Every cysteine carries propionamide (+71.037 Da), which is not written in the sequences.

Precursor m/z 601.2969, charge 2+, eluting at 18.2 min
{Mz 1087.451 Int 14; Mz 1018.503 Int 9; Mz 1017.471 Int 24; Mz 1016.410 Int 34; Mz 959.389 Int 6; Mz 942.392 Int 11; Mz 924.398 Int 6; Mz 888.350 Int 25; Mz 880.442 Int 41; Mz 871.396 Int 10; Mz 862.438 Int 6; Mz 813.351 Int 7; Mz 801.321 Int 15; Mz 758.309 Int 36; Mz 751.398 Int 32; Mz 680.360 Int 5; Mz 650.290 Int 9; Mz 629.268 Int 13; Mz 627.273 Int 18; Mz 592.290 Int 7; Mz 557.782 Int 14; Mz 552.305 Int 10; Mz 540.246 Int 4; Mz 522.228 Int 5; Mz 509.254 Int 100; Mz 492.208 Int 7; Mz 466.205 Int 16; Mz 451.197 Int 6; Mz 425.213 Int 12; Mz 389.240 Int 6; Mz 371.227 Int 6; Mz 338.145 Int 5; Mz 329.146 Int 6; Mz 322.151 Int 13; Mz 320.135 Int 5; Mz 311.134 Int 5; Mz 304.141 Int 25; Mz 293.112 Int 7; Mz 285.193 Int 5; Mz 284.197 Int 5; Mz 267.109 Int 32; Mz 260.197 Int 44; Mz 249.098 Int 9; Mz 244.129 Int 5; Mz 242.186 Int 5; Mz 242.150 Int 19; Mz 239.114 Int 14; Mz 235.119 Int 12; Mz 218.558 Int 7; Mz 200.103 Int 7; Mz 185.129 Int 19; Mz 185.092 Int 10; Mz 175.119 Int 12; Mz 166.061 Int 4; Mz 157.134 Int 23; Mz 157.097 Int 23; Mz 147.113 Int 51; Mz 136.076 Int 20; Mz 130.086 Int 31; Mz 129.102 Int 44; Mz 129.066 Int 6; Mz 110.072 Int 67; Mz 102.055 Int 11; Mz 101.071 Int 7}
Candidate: SPHEAQYEIK (prob. 50%) / SPHEAQYELK (prob. 50%)
Precursor neutral mass: 1200.579 Da
Peak assignments under the best match: 147.113 is y1; 260.197 is y2; 389.240 is y3; 552.305 is y4; 680.360 is y5; 751.398 is y6; 880.442 is y7; 509.254 is y8++; 557.782 is y9++; 185.092 is b2; 322.151 is b3; 451.197 is b4; 522.228 is b5; 650.290 is b6; 813.351 is b7; 942.392 is b8; 129.102 is y1-H2O; 130.086 is y1-NH3; 242.186 is y2-H2O; 371.227 is y3-H2O; 862.438 is y7-H2O; 304.141 is b3-H2O; 157.097 is a2; 592.290 is prec-H2O++; 200.103 is internal-AQ; 235.119 is internal-PH; 239.114 is internal-HE-CO; 249.098 is internal-HE-H2O; 267.109 is internal-HE; 293.112 is internal-YE; 311.134 is internal-EAQ-H2O; 320.135 is internal-HEA-H2O; 329.146 is internal-EAQ; 338.145 is internal-HEA; 466.205 is internal-HEAQ; 492.208 is internal-EAQY; 101.071 is imm(Q); 102.055 is imm(E); 110.072 is imm(H); 136.076 is imm(Y)

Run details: Cleavage enzyme: trypsin. Instrument | Q Exactive.